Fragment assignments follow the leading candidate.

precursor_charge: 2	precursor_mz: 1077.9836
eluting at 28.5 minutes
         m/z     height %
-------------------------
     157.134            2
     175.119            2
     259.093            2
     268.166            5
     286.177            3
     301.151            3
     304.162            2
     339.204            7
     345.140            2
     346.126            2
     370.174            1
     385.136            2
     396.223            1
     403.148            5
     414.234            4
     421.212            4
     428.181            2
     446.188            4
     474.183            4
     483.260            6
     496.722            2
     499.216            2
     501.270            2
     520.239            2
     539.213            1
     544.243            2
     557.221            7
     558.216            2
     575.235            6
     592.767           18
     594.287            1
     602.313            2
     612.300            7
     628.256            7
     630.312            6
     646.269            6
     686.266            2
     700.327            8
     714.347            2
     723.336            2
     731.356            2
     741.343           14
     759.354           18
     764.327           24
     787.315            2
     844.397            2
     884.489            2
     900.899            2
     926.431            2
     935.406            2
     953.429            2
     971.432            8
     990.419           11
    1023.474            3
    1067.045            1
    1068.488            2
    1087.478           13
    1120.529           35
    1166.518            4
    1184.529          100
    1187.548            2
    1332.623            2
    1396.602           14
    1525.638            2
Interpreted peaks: 175.119: y1; 304.162: y2; 520.239: y4; 764.327: y6; 990.419: y8; 1087.478: y9; 1184.529: y10; 592.767: y10^2; 1396.602: y12; 1525.638: y13; 935.406: y17^2; 286.177: b3; 414.234: b5; 501.270: b6; 630.312: b7; 759.354: b8; 971.432: b10; 1068.488: b11; 700.327: y6-CH4SO; 1023.474: y9-CH4SO; 1120.529: y10-CH4SO; 1166.518: y10-H2O; 268.166: b3-H2O; 339.204: b4-H2O; 396.223: b5-H2O; 483.260: b6-H2O; 612.300: b7-H2O; 741.343: b8-H2O; 953.429: b10-H2O; 157.134: a2; 602.313: a7; 731.356: a8; 259.093: EE internal; 345.140: AGSE internal; 346.126: SEE internal; 403.148: GSEE internal; 421.212: PPPE internal
Plausible peptides:
#1 AITAGSEEPDPPPEPM(ox)SEER (99%)
Formula: C89H139N23O37S | Mass error: +4.8 ppm | Intensity explained: 83% | Bonds covered: 12 of 19 | Stretches of unproven order: A1-T3, A4-G5, P9-D10, P13-E14, P15-M16, S17-E18

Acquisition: This one is from Homo sapiens. Ion dissociation was performed by HCD.